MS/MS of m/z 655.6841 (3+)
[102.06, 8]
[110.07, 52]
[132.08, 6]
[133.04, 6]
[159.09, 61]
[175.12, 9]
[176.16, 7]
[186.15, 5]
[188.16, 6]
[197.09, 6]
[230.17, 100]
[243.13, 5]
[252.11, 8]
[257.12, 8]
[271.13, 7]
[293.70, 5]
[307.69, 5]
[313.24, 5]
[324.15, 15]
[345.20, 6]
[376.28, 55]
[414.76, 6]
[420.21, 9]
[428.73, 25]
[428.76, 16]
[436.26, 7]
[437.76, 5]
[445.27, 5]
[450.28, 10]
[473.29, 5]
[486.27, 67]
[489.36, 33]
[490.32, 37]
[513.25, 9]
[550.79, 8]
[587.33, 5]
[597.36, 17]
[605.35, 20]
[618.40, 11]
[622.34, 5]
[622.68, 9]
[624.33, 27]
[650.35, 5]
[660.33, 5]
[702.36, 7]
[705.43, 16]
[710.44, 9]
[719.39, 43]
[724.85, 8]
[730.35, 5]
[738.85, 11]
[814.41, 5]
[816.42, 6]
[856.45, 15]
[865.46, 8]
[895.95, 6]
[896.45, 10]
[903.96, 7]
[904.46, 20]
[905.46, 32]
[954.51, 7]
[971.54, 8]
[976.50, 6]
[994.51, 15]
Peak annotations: 376.28 (y1), 489.36 (y2), 618.40 (y3), 705.43 (y4), 994.51 (y6), 307.69 (b2++), 428.76 (b4++), 971.54 (b5), 486.27 (b5++), 550.79 (b6++), 738.85 (b9++), 976.50 (y6-H2O), 597.36 (b2-NH3), 710.44 (b3-NH3), 954.51 (b5-NH3), 102.06 (imm. E), 133.04 (imm. C(cam)), 230.17 (whole tag)
Hits:
  [TMT6plex]-RK[Succinyl]LEDEC[Carbamidomethyl]SELK[TMT6plex] 90%
PTMs: a TMT 6/10/11-plex tag on the N-terminus, succinylation on K2, carbamidomethylation on C7 and a TMT 6/10/11-plex tag on K11
Formula: C77[13C]8H143N19[15N]2O29S
Explained intensity: 41%
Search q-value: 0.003
Neutral mass: 1964.030 Da
Stretches of unproven order: R1-K2, L3-E4

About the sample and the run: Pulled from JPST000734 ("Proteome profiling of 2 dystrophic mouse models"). The biological material was derived from Mus musculus. Recorded for this sample: strain: C57BL/6 background; material: tibialis anterior muscle; health: mixed: healthy and Duchenne muscular dystrophy models; time: 16 weeks of age; multiplexed genotypes: wild type, mdx, mdx52 (3 mice each); fraction: IEF fraction 34. The proteins were cleaved with trypsin. Fragmentation: HCD; instrument: Q Exactive.